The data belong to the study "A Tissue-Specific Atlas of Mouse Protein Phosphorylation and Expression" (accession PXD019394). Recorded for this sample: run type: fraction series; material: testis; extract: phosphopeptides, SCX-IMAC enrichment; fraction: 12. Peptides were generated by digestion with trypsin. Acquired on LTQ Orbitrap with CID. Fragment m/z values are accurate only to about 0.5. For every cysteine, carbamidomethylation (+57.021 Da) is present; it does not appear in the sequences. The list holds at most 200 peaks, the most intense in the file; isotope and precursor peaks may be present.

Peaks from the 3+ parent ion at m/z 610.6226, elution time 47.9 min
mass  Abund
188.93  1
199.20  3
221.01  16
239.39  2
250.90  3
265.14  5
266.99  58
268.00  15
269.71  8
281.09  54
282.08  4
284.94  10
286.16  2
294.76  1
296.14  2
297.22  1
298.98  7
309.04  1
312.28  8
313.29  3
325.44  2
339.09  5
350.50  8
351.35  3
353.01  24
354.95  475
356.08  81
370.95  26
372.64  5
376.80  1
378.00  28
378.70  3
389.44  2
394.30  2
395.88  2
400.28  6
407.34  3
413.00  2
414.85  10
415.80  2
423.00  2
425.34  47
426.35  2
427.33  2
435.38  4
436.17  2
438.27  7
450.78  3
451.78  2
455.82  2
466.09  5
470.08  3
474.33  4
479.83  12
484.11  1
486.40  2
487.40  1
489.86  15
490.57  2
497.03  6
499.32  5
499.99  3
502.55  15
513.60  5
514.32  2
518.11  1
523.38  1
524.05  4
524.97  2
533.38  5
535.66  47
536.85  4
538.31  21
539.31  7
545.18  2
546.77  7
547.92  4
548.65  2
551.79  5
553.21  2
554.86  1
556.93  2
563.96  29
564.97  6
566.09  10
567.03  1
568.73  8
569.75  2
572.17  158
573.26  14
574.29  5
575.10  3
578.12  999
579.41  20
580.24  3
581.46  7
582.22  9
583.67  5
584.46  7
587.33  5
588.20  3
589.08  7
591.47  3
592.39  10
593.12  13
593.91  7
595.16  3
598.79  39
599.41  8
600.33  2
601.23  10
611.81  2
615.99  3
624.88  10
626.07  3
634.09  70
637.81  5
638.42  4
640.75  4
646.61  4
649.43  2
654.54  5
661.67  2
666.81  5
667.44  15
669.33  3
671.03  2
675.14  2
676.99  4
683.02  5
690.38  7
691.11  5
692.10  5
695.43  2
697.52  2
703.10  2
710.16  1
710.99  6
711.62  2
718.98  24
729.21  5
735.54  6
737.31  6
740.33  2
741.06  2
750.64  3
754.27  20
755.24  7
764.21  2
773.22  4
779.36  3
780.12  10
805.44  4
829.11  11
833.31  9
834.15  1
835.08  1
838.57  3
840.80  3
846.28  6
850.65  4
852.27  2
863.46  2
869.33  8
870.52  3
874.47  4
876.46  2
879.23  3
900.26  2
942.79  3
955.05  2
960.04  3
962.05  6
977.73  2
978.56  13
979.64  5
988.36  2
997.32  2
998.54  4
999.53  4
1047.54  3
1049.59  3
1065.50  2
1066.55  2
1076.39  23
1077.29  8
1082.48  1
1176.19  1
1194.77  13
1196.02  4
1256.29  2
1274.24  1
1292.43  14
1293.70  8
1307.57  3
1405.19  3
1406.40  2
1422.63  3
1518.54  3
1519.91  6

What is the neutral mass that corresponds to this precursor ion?
In daltons, 1828.846, from (m/z − 1.00728) × 3.

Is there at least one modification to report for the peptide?
Yep: cyclisation to pyroglutamate on the N-terminus and phosphorylation on S3.

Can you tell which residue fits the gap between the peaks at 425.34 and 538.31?
That is a gap of 112.97, so it matches leucine or isoleucine (L/I) (residue mass 113.08).

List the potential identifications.
(pyro)-QDS(ph)GLLRQDSELLHR (confidence 99%)

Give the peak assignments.
p-H3PO4³⁺ (578.12); y10²⁺ (634.09); y13³⁺ (535.66); y3 (425.34); b5 (563.96); y6²⁺ (378.00); b4-H3PO4 (353.01); y12²⁺ (718.98); b9 (1076.39); y4 (538.31); b9 13C (1077.29); y4 13C (539.31); b5 13C (564.97); y3 13C (426.35)

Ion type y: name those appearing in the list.
y3, y4, y6, y10, y12 and y13.

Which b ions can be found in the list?
b5 and b9.